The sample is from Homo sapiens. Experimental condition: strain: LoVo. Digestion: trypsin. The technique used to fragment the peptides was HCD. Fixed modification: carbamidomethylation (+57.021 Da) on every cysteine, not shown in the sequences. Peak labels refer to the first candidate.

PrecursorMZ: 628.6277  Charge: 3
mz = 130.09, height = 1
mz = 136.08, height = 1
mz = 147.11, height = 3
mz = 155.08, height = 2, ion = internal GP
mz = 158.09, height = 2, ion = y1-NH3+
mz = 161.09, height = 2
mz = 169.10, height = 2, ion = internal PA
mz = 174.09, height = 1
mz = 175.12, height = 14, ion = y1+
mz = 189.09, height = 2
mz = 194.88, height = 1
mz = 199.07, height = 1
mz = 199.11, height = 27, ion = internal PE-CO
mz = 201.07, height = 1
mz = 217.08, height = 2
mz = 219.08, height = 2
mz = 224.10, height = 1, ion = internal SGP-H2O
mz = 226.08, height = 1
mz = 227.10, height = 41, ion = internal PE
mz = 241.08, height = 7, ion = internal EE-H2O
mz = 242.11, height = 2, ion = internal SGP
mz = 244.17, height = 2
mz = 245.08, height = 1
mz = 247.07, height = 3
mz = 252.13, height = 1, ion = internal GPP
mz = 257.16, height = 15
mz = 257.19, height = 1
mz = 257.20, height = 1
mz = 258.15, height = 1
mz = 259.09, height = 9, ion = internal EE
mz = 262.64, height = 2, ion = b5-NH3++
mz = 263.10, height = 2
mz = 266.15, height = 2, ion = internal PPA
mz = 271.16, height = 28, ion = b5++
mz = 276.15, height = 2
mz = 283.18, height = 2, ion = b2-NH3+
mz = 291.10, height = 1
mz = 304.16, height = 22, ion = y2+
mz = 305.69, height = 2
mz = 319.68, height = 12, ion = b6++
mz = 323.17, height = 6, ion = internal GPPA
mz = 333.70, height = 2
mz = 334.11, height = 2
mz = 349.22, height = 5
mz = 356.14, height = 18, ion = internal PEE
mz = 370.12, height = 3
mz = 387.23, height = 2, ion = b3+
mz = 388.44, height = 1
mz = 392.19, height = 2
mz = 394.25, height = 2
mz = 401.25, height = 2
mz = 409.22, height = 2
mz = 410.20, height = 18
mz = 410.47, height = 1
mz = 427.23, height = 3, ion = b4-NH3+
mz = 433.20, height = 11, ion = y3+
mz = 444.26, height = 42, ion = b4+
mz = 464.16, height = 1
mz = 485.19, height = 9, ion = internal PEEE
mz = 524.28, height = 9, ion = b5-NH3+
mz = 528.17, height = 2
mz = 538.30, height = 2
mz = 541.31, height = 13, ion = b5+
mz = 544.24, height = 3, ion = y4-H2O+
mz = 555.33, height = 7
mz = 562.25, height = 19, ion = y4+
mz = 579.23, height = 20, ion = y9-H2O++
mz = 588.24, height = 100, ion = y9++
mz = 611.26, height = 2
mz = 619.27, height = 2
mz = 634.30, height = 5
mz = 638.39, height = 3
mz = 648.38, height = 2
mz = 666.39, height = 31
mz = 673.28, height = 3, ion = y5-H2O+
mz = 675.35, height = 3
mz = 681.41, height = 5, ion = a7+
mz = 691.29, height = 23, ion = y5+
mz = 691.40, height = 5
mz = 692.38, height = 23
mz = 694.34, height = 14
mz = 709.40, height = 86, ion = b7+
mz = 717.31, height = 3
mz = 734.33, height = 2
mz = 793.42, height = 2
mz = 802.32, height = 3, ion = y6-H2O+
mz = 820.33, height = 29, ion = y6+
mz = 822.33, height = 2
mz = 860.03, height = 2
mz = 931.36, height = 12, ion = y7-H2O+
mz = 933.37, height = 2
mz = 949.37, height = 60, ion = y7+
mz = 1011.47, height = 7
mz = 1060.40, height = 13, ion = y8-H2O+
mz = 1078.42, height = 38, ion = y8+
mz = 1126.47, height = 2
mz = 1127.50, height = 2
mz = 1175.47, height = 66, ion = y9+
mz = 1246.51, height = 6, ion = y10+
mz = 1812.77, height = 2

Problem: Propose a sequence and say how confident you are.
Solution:
1. [Carbamyl]-KKSGPPAPEEEEEEER: high

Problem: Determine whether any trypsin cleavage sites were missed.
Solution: The number of missed sites is 2: after K1 and K2.

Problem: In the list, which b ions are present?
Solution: b3, b4, b5, b6 and b7.